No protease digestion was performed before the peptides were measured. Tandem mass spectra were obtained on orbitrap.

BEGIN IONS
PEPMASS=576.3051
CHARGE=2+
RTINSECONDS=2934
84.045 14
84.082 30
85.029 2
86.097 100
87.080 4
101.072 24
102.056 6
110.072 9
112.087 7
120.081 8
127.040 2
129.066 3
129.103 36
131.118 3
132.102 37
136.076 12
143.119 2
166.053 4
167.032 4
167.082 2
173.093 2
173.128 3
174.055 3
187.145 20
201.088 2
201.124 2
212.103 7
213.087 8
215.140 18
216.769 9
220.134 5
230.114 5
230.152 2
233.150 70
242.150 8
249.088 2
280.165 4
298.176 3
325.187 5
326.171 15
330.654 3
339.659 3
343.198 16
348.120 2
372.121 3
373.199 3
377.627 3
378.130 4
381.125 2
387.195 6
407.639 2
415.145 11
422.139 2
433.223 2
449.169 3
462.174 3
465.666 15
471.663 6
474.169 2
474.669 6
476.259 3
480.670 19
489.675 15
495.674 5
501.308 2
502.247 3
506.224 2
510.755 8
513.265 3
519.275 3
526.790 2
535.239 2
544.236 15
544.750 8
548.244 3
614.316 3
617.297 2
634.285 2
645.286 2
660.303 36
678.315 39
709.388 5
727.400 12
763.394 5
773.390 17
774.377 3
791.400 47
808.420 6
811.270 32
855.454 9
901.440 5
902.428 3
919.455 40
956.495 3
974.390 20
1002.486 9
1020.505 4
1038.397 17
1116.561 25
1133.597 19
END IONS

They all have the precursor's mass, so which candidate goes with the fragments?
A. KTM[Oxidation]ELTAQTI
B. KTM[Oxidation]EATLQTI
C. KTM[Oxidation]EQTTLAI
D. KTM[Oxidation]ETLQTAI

It is B, KTM[Oxidation]EATLQTI.

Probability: 99%
Explained peaks: 132.102 y1, 233.150 y2, 230.152 b2, 506.224 b4, 678.315 b6, 339.659 b6²⁺, 791.400 b7, 919.455 b8, 1020.505 b9, 510.755 b9²⁺, 215.140 y2-H2O, 343.198 y3-H2O, 513.265 b5-CH4SO, 614.316 b6-CH4SO, 660.303 b6-H2O, 330.654 b6-H2O²⁺, 727.400 b7-CH4SO, 773.390 b7-H2O, 774.377 b7-NH3, 387.195 b7-H2O²⁺, 855.454 b8-CH4SO, 901.440 b8-H2O, 902.428 b8-NH3, 1002.486 b9-H2O, 502.247 b9-NH3²⁺, 173.093 AT internal, 201.088 EA internal, 212.103 QT-H2O internal, 230.114 QT internal, 242.150 LQ internal, 378.130 TM[Oxidation]E internal, 449.169 TM[Oxidation]EA internal, 84.045 imm(E-H2O), 84.082 imm(K-NH3), 86.097 imm(L/I), 101.072 imm(Q), 102.056 imm(E)